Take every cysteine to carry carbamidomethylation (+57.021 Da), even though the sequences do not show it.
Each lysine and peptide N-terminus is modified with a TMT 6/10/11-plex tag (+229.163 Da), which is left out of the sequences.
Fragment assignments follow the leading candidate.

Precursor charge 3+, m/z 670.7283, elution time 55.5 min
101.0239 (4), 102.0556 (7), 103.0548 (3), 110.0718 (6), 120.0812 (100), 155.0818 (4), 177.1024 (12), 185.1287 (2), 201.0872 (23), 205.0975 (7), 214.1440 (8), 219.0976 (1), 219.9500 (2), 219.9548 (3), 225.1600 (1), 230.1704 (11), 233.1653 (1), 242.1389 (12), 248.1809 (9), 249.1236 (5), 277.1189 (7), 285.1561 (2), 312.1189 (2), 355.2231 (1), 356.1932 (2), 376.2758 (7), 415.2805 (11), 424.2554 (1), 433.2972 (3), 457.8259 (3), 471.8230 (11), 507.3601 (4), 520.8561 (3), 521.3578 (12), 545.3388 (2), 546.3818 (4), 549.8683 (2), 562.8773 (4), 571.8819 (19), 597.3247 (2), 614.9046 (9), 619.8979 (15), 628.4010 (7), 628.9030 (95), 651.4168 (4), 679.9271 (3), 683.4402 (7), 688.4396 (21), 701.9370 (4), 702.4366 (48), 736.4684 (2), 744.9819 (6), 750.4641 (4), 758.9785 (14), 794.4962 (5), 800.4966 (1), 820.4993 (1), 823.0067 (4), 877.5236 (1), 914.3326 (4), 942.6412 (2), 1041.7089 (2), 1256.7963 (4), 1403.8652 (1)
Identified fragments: y_2+ +EA (219.0976), b_3++ +LKE (415.2805), b_4+ +I (942.6412), b_4++ (471.8230), b_5+ +V (1041.7089), b_5++ (521.3578), b_6++ +T (571.8819), b_7+ +N (1256.7963), b_7++ (628.9030), b_8+ +F (1403.8652), b_8++ (702.4366), b_9++ +L (758.9785), b_10++ +A (794.4962), b_11++ +G (823.0067), y_2-H2O+ (201.0872), b_6-H2O++ (562.8773), b_7-H2O++ (619.8979), b_9-NH3++ (750.4641), int(GF-CO) (177.1024), int(LA) (185.1287), int(GF) (205.0975), int(FE-CO) (249.1236), int(FE) (277.1189), imm. E (102.0556), imm. F (120.0812), intact tag (230.1704)
Candidates:
1. LKEIVTNFLAGFEA - 99%
Mods: only the fixed ones
Chemical formula: C89[13C]8H154N18[15N]2O25
Theoretical neutral mass: 2009.1603 Da
Error: +1.4 ppm
Intensity explained: 72%
Bond coverage: 10 of 13
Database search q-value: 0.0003
Organism: Homo sapiens
Precursor neutral mass: 2009.163 Da

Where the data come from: Origin (species): Homo sapiens. The proteins underwent trypsin digestion. Ions fragmented via HCD.